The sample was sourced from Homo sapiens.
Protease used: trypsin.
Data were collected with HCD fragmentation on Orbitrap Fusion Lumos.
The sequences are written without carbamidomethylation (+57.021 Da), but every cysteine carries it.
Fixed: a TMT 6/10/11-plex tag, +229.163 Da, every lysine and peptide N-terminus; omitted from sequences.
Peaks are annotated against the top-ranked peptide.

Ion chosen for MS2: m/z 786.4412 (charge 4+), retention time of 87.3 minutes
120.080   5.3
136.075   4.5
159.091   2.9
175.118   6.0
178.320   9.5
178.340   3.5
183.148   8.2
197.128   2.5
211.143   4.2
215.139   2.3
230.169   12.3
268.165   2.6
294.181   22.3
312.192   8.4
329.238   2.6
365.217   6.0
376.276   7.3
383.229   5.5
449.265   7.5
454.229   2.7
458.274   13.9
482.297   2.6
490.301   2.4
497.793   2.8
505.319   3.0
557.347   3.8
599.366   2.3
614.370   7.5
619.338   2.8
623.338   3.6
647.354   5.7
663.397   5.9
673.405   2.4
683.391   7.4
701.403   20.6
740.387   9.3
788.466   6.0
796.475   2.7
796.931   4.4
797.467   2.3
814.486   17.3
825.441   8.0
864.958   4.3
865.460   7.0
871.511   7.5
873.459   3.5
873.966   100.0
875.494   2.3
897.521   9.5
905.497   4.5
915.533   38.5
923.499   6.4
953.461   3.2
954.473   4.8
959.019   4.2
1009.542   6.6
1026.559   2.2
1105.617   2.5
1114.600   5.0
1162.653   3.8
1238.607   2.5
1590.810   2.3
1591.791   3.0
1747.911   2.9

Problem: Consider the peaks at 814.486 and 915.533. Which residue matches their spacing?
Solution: Here the gap is 101.047, a match for threonine (T) with its residue mass of 101.048.

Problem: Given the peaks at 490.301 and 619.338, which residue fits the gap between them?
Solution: A residue mass of 129.043, that of glutamate (E), matches the observed gap of 129.037.

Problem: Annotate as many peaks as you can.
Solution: 175.118 y1; 490.301 y4; 619.338 y5; 1162.653 y8; 647.354 y9(2+); 740.387 y11(2+); 796.931 y12(2+); 825.441 y13(2+); 873.966 y14(2+); 923.499 y15(2+); 959.019 y16(2+); 1009.542 y17(2+); 1114.600 y19(2+); 329.238 b1; 557.347 b3; 614.370 b4; 701.403 b5; 814.486 b6; 915.533 b7; 864.958 y14-H2O(2+); 865.460 y14-NH3(2+); 1105.617 y19-H2O(2+); 683.391 b5-H2O; 796.475 b6-H2O; 897.521 b7-H2O; 673.405 a5; 183.148 int. PL-CO; 197.128 int. VP; 211.143 int. PL; 215.139 int. IT; 268.165 int. AVP; 294.181 int. ITP-H2O; 312.192 int. ITP; 383.229 int. PLTA; 454.229 int. PGLGE; 482.297 int. PLTAV; 230.169 whole tag

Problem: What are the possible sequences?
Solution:
1) VEVGSITPLTAVPGLGEMGKEETLTR (confidence 99%)

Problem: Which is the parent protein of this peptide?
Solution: Uncharacterized protein KIAA1671 (KIAA1671, Q9BY89), residues 5 to 30.

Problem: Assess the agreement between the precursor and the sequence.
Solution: The m/z should be 786.4413 in theory, so the error is -0.1 ppm.

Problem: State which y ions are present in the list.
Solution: y1, y4, y5, y8, y9, y11, y12, y13, y14, y15, y16, y17 and y19.